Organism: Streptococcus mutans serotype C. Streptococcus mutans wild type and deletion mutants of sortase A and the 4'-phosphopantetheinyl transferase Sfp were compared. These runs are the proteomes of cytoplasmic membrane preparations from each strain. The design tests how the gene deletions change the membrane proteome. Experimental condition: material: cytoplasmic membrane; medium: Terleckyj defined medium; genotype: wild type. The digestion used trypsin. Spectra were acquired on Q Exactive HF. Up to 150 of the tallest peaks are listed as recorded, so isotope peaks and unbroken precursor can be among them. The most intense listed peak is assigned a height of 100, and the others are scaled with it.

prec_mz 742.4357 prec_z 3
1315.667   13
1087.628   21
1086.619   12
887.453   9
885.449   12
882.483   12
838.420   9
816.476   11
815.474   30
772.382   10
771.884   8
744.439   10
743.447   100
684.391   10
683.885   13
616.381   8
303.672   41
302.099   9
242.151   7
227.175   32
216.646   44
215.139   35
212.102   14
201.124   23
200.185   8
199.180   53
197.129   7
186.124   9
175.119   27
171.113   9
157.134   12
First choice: LLNVSEEKIISALAQLNLTR (strong, 90%)
Modified residues: none
Elemental formula: C98H173N27O31
Calculated mass: 2224.2791 Da
Backbone bonds with an ion: 6 of 19
Residues the ladder does not order: N3-I10, S11-L13, L16-T19
Interpreted peaks:
  175.119 y1 +R
  616.381 y5
  744.439 y6 +Q
  815.474 y7 +A
  1086.619 y10 +SAL
  227.175 b2 +LL
  186.124 y3-H2O++
  199.180 a2
  200.185 a2 iso1
  816.476 y7 iso1